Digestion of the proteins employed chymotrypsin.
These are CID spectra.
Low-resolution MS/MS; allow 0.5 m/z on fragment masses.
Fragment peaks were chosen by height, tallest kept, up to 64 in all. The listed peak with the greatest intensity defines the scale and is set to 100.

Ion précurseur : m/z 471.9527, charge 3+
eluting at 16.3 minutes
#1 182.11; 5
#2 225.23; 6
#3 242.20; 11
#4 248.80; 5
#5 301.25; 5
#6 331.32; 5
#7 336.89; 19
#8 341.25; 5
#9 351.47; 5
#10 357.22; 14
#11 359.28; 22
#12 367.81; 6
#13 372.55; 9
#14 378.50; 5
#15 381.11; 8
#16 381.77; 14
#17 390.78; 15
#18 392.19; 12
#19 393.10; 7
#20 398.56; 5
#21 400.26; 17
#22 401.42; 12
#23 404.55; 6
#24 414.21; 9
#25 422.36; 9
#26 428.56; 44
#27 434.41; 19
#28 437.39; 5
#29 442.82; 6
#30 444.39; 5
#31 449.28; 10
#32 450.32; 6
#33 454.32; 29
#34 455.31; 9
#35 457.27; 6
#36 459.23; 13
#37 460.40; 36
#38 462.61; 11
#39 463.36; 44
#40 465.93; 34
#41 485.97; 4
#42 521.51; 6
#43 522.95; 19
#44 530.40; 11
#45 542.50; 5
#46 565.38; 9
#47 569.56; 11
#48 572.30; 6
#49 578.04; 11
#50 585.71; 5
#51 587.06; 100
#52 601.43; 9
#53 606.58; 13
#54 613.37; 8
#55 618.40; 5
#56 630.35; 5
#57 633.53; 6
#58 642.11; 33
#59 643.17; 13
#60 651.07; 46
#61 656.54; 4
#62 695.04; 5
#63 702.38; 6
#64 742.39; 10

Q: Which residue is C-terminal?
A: That is leucine or isoleucine (L/I).

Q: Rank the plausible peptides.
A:
1. IQKKDEAAAKKAL (99%)

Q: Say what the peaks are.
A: 242.20 b2, 301.25 y6++, 331.32 y3, 336.89 y7++, 428.56 b12+++, 442.82 b8++, 459.23 y4 or y9++, 465.93 precursor-H2O+++, 522.95 y10++, 530.40 y5, 542.50 b10++, 587.06 y11++, 601.43 y6, 606.58 b11++, 613.37 b5, 642.11 b12++, 651.07 y12++, 742.39 b6

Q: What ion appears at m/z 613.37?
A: m/z 613.37: b5, the first 5 residues (IQKKD), charge 1+.

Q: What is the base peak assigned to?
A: Identity of m/z 587.06: y11++ - the last 11 residues (KKDEAAAKKAL), charge 2+.

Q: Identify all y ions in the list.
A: y3, y5, y6, y7, y10, y11 and y12.